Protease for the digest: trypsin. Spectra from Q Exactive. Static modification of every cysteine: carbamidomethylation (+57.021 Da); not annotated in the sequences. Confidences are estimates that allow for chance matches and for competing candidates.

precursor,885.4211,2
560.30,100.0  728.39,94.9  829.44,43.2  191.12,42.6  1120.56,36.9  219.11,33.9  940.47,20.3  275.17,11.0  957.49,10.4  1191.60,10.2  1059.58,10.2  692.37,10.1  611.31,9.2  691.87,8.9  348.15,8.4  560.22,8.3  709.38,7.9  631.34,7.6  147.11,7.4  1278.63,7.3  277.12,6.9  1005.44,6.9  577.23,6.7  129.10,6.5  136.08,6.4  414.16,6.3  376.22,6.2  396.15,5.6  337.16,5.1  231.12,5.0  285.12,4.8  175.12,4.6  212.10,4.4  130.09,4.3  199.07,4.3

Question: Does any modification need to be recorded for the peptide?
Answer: No modification to report.

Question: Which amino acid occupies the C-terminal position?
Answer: The residue is lysine (K).

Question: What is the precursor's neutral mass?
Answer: The value is 1768.828 Da, the product of (m/z − 1.00728) and 2.

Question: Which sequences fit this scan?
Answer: AFESGSAYQTPAPSTGAK
Certainty: 99%

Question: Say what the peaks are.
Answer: y1 147.11, y3 275.17, y4 376.22, y6 560.30, y7 631.34, y8 728.39, y9 829.44, y10 957.49, y11 1120.56, y12 1191.60, y13 1278.63, b2 219.11, b3 348.15, y1-H2O 129.10, y1-NH3 130.09, y10-NH3 940.47, a2 191.12, FE internal 277.12, immonium Y 136.08